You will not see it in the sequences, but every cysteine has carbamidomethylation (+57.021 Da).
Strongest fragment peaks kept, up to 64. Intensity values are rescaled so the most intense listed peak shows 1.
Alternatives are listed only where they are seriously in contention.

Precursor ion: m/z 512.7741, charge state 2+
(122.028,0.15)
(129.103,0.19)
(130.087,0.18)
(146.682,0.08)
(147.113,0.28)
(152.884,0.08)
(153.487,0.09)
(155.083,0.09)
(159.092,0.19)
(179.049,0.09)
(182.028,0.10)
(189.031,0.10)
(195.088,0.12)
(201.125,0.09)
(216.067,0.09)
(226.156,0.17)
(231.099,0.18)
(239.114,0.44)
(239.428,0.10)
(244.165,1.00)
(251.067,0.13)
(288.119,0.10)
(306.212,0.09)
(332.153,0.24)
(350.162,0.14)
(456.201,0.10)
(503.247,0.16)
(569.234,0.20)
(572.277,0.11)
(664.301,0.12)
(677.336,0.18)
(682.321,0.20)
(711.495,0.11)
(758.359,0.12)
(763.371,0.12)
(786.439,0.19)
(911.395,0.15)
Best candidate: THTNDIVPK (high, 99%)
PTMs: none | Formula: C44H73N13O15 | Calculated monoisotopic mass: 1023.5349 Da | Error: -1.2 ppm | Explained intensity: 49% | Bond coverage: 5 of 8 | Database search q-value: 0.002 | Protein's organism: Aspergillus oryzae | Observed mass: 1023.534 Da | Termini: one end was not made by the enzyme | Order not shown by the fragments: T1-H2, T3-D5
Assigned peaks: 129.103 -> y_1-H2O, 130.087 -> y_1-NH3, 147.113 -> y_1, 226.156 -> y_2-H2O, 239.114 -> b_2, 244.165 -> y_2, 569.234 -> b_5, 664.301 -> b_6-H2O, 682.321 -> b_6, 763.371 -> b_7-H2O, 786.439 -> y_7

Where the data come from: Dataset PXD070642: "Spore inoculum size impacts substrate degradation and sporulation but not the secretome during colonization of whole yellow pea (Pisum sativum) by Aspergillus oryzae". Species listed for the study: Lathyrus oleraceus and Aspergillus oryzae RIB40. Recorded for this sample: material: aqueous extract of colonized pea; time: 7 days; medium: whole yellow pea (solid-state fermentation). enzyme=trypsin. The instrument was Orbitrap Exploris 480.